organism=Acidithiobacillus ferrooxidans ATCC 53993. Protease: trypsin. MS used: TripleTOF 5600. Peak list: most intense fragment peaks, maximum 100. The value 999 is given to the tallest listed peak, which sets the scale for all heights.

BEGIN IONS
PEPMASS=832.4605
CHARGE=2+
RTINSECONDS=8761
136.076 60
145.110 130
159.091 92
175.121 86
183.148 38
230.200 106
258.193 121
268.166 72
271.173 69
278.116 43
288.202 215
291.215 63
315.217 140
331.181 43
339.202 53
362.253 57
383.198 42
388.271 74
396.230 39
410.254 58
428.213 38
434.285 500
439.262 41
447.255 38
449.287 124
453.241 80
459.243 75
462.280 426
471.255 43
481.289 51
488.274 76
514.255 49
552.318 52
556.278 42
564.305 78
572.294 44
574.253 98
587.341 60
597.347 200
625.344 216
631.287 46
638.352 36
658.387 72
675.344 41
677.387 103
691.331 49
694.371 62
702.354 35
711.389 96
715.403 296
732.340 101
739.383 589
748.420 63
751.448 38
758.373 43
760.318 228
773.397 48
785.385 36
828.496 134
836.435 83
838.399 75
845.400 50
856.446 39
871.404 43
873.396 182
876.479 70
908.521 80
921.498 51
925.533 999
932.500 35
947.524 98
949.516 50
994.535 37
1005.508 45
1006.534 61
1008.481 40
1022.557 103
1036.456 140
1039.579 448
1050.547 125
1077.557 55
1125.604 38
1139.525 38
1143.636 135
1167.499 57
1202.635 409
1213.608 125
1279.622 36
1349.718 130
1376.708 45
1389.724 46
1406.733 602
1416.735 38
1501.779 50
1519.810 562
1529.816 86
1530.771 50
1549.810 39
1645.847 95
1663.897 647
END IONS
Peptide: (+144.10)-LGFYNPIGAVAELR
Reliability: confident, 99%
Precursor error: -9.1 ppm
Matched intensity: 55%
Bond coverage: 12 of 13
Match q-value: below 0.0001
From protein: Small ribosomal subunit protein bS16 (rpsP, B5EPD0)
Taxon: Acidithiobacillus ferrooxidans
Residues whose order the peaks leave open: A11-E12
Peak assignments: 136.076 (imm Y), 175.121 (y1), 230.200 (a1), 258.193 (b1), 271.173 (y2-17), 288.202 (y2), 315.217 (b2), 339.202 (int. PIGA), 434.285 (a3), 462.280 (b3), 471.255 (y4-17), 488.274 (y4), 587.341 (y5), 597.347 (a4), 625.344 (b4), 658.387 (y6), 711.389 (a5), 715.403 (y7), 739.383 (b5), 828.496 (y8), 836.435 (b6), 908.521 (y9-17), 925.533 (y9), 932.500 (b7-17), 949.516 (b7), 1006.534 (b8), 1022.557 (y10-17), 1039.579 (y10), 1077.557 (b9), 1202.635 (y11), 1349.718 (y12), 1376.708 (b12), 1389.724 (y13-17), 1406.733 (y13)